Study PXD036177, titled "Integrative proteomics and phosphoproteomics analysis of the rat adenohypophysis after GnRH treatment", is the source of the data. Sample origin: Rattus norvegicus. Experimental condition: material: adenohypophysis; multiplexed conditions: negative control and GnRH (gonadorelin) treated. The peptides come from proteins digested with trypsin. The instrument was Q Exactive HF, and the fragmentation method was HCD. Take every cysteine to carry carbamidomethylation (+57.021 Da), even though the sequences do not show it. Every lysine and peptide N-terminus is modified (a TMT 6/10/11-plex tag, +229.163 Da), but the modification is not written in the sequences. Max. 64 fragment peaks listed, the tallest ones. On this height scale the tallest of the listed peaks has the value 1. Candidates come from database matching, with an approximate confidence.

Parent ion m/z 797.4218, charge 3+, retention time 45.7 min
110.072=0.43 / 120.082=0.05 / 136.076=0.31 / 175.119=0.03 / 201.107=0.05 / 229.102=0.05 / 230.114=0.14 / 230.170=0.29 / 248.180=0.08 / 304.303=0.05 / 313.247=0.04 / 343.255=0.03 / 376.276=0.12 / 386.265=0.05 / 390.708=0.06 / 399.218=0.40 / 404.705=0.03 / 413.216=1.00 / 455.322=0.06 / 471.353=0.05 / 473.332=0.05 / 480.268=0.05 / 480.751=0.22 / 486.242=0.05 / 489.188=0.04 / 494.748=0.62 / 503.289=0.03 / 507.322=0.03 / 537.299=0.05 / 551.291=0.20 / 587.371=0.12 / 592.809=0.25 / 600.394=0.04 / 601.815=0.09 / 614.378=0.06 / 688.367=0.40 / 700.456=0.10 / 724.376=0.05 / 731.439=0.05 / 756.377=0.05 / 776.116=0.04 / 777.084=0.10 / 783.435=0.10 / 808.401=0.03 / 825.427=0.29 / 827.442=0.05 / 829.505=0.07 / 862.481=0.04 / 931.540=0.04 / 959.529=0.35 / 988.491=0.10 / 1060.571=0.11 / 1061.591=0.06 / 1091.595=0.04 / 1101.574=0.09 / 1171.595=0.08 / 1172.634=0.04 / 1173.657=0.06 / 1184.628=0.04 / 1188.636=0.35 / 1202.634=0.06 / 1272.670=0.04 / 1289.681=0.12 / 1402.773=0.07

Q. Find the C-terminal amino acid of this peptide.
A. Residue: asparagine (N).

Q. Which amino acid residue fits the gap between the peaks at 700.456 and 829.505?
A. Observed 129.049, residue mass 129.043, matched to glutamate (E).

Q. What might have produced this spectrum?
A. ICANHYITPMMELKPN
P(correct): 99%
Other possibilities: nothing close

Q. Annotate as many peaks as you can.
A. 230.114 [y2], 587.371 [y3], 700.456 [y4], 829.505 [y5], 1188.636 [y8], 1289.681 [y9], 1402.773 [y10], 343.255 [b1], 503.289 [b2], 688.367 [b4], 825.427 [b5], 413.216 [b5 2+], 988.491 [b6], 494.748 [b6 2+], 1101.574 [b7], 551.291 [b7 2+], 601.815 [b8 2+], 808.401 [b5-NH3], 404.705 [b5-NH3 2+], 592.809 [b8-H2O 2+], 201.107 [internal PM-CO], 229.102 [internal PM], 455.322 [internal KP], 471.353 [internal LK], 489.188 [internal PMME], 600.394 [internal ELK], 731.439 [internal MELK], 959.529 [internal PMMELK], 110.072 [immonium H], 136.076 [immonium Y], 230.170 [tag ion]

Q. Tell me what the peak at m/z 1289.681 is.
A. m/z 1289.681 is due to y9, that is, the last 9 residues (TPMMELKPN), charge 1+.

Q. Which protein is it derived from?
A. RAN binding protein 1 (Ranbp1, D4A2G9), residues 114 to 129.

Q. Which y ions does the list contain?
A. y2, y3, y4, y5, y8, y9 and y10.

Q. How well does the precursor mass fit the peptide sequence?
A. theoretical_mz=797.4193; error=+3.1 ppm.